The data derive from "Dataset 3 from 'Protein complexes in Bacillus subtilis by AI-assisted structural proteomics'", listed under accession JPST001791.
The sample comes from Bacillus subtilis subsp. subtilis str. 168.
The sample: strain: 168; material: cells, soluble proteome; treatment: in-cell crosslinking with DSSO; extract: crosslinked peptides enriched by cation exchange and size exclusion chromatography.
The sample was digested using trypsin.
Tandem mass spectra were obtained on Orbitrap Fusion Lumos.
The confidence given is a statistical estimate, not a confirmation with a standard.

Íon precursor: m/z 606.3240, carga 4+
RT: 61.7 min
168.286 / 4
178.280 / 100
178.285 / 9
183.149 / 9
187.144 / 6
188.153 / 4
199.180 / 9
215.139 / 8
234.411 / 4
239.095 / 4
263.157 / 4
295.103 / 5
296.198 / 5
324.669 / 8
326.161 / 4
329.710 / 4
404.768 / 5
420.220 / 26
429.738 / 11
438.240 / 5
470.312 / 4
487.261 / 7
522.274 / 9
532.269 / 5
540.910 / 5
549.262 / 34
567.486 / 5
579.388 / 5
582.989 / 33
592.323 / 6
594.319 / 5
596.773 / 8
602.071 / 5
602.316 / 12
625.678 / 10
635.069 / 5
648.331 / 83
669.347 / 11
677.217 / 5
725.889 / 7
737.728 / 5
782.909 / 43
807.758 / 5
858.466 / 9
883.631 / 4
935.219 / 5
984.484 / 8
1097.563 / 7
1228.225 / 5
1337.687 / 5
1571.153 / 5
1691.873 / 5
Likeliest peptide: ITLANNPSHLEFINPIVEGSTR
Estimated confidence: probable, 90%
Other candidates: none close
Chemical formula: C107H172N30O34 | Precursor mass error: +0.7 ppm | Cleavages seen: 7 of 21 | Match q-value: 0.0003 | Protein match: 2-oxoglutarate dehydrogenase E1 component (odhA, P23129) | Position in protein: 315-336 | Observed mass: 2421.267 Da | Order not shown by the fragments: I1-T2, L3-F12, P15-I16, G19-R22
Peak assignments: y4 at 420.22; y5 at 549.26; y6 at 648.33; y6^2+ at 324.67; y8 at 858.47; y8^2+ at 429.74; b2 at 215.14; b12 at 1337.69; b12^2+ at 669.35; b13^2+ at 725.89; b14^2+ at 782.91; a2 at 187.14; precursor-17^4+ at 602.07; precursor-17^4+ 13C at 602.32